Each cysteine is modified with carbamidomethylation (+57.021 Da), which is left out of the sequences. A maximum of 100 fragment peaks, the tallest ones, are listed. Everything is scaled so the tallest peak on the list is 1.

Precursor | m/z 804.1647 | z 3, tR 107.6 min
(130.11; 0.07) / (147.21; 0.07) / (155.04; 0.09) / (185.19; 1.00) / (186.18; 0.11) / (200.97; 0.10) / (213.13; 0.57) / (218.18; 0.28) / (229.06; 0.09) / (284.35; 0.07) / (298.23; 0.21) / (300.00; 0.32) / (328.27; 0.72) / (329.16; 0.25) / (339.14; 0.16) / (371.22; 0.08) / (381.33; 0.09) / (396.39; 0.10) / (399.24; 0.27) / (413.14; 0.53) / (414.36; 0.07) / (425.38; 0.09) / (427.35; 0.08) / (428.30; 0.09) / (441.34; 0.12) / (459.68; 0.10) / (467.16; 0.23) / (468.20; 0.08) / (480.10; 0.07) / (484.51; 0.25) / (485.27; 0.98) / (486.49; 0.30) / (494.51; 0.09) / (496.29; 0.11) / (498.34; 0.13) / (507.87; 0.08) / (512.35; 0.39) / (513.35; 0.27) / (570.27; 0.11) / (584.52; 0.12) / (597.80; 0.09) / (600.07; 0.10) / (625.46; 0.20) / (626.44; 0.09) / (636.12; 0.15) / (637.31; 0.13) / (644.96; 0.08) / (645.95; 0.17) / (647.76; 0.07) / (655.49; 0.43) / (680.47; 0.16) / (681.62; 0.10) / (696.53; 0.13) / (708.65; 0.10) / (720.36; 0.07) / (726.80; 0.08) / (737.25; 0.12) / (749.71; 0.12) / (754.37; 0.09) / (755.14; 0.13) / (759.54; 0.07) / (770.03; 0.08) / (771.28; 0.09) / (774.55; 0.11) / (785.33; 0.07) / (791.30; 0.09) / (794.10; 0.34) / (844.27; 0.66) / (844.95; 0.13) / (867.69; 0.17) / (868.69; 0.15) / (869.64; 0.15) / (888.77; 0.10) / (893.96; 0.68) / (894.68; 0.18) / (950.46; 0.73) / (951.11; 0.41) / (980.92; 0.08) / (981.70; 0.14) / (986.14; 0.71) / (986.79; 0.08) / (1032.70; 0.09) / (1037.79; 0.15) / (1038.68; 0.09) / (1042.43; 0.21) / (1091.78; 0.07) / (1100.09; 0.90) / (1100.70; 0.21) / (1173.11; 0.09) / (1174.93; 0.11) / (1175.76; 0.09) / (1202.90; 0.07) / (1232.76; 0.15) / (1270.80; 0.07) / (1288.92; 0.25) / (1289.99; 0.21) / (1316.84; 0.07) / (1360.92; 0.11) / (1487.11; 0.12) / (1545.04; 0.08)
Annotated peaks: y1-NH3 at 130.11, y1 at 147.21, a2 at 185.19, b2 at 213.13, y2 at 218.18, y6++ at 300.00, b3 at 328.27, y4-NH3 at 371.22, b4 at 441.34, y5 at 485.27, b5 at 512.35, b6 at 625.46, b6 M+1 at 626.44, y14++ at 644.96, y7 at 655.49, y15++ at 680.47, a7 at 696.53, y16++ at 737.25, y18++ at 844.27, y9 at 867.69, y19++ at 893.96, y20++ at 950.46, y11 at 1037.79, y11 M+1 at 1038.68, y22++ at 1042.43, y23++ at 1100.09, y14 at 1288.92, y14 M+1 at 1289.99
First choice: IVDLALVTILAGGHGLLVGLPGLAK (99%)
Modifications: none; Matched intensity: 50%; Backbone bonds with an ion: 16 of 24; Residues the ladder does not order: I1-V2, T8-I9, G12-H14, G15-L16, L17-V18, P21-L23

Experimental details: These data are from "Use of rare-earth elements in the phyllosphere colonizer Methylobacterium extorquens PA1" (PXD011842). The specimen is from Methylorubrum extorquens PA1. Experimental condition: strain: PA1; material: bacterial cells. Peptides were generated by digestion with trypsin. How were the spectra acquired? On Orbitrap Fusion, using HCD. Fragment m/z values are accurate only to about 0.5.